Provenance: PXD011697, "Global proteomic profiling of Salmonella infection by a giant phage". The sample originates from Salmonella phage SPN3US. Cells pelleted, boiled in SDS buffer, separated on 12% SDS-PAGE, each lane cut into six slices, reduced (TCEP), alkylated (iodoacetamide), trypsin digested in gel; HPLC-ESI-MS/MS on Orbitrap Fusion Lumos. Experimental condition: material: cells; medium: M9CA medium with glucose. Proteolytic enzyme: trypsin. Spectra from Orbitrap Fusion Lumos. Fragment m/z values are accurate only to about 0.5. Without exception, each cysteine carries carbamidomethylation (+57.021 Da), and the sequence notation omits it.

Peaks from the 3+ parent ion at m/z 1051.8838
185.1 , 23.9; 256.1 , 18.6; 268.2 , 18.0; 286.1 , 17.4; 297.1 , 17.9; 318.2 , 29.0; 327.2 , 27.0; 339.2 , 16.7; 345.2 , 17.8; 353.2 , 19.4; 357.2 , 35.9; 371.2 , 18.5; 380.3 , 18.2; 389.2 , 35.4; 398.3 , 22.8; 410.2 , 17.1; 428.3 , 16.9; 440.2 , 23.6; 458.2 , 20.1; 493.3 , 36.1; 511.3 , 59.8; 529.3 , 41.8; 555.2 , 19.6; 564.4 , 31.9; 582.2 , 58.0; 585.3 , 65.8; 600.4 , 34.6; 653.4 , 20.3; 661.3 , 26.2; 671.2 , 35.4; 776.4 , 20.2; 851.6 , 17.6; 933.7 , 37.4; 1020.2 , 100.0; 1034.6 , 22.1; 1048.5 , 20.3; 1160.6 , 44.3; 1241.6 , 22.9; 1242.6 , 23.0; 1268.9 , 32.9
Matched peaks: {"318.2": "y4", "389.2": "y5", "585.3": "y7", "1241.6": "y14", "933.7": "y20²⁺", "1048.5": "y23²⁺", "1268.9": "y28²⁺", "371.2": "y5-H2O", "256.1": "b3-H2O", "357.2": "b4-H2O", "458.2": "b5-H2O", "529.3": "b6-H2O"}
Best match: ATTTTAAPTATASAAPVQTAKPAQASTTPVAGGGK
Confidence: tentative, 60%
Observed mass: 3152.630 Da